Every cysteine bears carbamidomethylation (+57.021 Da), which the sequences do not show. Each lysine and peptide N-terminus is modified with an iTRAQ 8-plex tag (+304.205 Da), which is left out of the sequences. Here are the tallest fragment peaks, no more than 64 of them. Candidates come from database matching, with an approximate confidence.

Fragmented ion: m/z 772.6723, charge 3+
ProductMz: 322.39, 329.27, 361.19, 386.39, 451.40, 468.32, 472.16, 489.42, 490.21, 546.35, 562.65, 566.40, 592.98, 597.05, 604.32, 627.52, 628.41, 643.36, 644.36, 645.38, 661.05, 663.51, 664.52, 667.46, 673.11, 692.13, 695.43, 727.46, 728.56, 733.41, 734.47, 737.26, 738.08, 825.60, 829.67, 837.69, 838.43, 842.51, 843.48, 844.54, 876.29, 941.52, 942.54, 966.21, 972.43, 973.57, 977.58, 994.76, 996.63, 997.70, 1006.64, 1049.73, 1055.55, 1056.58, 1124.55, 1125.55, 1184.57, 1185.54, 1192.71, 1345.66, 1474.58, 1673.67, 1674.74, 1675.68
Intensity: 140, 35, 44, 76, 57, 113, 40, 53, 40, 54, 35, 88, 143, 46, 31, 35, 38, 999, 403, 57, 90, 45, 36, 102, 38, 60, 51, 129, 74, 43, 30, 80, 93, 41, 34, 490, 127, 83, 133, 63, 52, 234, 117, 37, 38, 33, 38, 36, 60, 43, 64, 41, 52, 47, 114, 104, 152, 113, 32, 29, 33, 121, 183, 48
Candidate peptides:
1. YCVDVNECEAEPCGPGR 0.99
Mods: only the fixed ones
Formula: C87[13C]7H146N27[15N]O34S3
Calculated mass: 2314.9924 Da
Error: +1.2 ppm
Bond coverage: 13 of 16
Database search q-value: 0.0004
Precursor neutral mass: 2314.995 Da
Residues whose order the peaks leave open: A10-E11, P15-R17
Identified fragments:
ion	m/z
y3	329.27
y4	386.39
y5	546.35
y6	643.36
y6²⁺	322.39
y8	843.48
y9	972.43
y13	1474.58
y13²⁺	738.08
b1	468.32
b2	628.41
b3	727.46
b4	842.51
b5	941.52
b6	1055.55
b7	1184.57
b7²⁺	592.98
b11	1673.67
b11²⁺	837.69
y6+i	644.36
y8+i	844.54
b5+i	942.54
b7+i	1185.54

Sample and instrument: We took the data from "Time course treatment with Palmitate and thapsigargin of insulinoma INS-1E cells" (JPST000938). The biological material was derived from Rattus rattus. Sample details: material: INS-1E insulinoma cells; strain: INS-1E. Digest: trypsin. Tandem mass spectra were obtained on LTQ Orbitrap Velos by means of CID fragmentation. Fragments were measured at unit resolution, so match them within 0.5 m/z.